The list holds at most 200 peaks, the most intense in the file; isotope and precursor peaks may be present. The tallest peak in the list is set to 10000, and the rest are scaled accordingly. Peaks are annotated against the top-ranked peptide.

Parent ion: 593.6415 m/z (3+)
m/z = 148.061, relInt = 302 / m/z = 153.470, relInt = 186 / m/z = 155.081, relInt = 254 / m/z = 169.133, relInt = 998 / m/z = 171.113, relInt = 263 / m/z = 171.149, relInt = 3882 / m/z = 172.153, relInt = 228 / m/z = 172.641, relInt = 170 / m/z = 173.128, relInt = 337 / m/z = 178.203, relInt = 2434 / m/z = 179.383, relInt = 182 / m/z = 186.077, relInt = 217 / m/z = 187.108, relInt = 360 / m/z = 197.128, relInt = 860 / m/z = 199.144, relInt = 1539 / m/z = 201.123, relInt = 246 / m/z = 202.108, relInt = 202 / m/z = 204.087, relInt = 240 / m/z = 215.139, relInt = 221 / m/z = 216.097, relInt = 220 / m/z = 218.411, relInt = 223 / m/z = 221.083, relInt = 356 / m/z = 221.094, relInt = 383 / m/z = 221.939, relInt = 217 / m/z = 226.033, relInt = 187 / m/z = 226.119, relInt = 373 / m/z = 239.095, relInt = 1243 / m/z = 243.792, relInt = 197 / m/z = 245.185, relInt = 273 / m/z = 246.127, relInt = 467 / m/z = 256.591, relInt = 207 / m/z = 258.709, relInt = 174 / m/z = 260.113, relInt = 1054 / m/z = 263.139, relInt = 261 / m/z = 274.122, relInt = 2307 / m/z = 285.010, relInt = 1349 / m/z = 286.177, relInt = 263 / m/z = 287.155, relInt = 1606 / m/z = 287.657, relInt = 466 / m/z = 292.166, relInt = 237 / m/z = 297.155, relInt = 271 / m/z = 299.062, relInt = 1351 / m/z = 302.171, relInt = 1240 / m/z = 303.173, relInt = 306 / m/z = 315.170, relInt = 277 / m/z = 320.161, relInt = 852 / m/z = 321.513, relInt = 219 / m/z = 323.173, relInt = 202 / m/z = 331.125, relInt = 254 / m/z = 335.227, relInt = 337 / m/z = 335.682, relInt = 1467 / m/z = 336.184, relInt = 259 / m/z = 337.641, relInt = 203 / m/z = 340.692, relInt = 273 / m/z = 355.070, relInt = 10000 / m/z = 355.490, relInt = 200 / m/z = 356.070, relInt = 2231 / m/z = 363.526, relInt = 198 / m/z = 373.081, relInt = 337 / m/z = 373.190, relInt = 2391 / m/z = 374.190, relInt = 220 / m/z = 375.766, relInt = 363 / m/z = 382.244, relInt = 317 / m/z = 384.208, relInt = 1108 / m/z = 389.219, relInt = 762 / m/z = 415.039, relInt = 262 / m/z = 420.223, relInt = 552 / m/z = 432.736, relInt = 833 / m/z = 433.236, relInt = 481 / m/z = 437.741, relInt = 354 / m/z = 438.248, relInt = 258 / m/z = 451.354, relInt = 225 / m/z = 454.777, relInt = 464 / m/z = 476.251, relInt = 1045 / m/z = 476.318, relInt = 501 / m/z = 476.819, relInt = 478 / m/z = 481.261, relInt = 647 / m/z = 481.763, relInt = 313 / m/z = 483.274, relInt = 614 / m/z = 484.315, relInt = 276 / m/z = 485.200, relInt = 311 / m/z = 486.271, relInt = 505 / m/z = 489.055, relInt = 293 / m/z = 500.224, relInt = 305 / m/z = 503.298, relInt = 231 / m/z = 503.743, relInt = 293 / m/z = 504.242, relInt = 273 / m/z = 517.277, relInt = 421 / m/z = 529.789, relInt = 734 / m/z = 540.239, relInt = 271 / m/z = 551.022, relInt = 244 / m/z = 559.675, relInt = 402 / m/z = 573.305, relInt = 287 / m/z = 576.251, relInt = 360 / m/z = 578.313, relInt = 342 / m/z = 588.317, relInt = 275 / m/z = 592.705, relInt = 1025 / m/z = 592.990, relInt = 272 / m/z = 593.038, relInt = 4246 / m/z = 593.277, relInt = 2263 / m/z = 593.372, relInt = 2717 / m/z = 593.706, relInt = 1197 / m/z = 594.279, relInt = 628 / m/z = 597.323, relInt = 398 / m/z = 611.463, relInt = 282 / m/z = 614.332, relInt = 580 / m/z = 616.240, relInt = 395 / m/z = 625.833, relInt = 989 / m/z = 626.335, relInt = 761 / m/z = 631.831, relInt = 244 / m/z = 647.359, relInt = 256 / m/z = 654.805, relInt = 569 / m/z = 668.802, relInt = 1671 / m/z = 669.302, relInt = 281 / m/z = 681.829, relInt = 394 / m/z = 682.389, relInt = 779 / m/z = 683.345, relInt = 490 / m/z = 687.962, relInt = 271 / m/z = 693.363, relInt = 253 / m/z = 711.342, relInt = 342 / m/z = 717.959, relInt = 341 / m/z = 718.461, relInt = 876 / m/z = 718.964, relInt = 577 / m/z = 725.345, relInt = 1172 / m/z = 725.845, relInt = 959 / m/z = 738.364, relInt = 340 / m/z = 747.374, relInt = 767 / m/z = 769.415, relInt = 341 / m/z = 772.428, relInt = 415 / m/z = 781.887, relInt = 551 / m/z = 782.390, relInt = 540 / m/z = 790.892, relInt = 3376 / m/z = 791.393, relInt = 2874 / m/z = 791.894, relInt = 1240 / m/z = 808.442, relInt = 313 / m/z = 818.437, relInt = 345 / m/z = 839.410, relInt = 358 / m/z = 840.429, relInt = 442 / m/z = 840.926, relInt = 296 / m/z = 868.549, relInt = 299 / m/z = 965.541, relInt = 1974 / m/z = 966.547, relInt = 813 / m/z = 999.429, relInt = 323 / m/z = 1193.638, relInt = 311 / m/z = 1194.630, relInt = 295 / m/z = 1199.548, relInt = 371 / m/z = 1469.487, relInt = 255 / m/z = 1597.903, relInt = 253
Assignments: 245.185 = y2; 382.244 = y3; 965.541 = y8; 483.274 = y8++; 1193.638 = y10; 597.323 = y10++; 625.833 = y11++; 747.374 = y14++; 790.892 = y15++; 840.429 = y16++; 199.144 = b2; 286.177 = b3; 683.345 = b8; 588.317 = y10-H2O++; 738.364 = y14-H2O++; 781.887 = y15-H2O++; 171.149 = a2; 216.097 = internal SGA; 315.170 = internal VSGA; 331.125 = internal SGAD; 172.153 = a2 iso1; 626.335 = y11++ iso1; 782.390 = y15-H2O++ iso1; 791.393 = y15++ iso1; 791.894 = y15++ iso2; 840.926 = y16++ iso1; 966.547 = y8 iso1
Best candidate: VVSGADGPMPQTKEHIL 99%
PTMs: none | Mass error: -0.3 ppm | Matched intensity: 23% | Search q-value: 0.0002

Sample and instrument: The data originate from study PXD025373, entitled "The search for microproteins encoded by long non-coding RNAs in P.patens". The sample was prepared from Physcomitrium patens. Conditions of this sample: material: gametophore; extract: endogenous peptides. Note that the peptides were measured with no protease digestion. For these measurements the instrument was Q Exactive HF and fragmentation was done by HCD.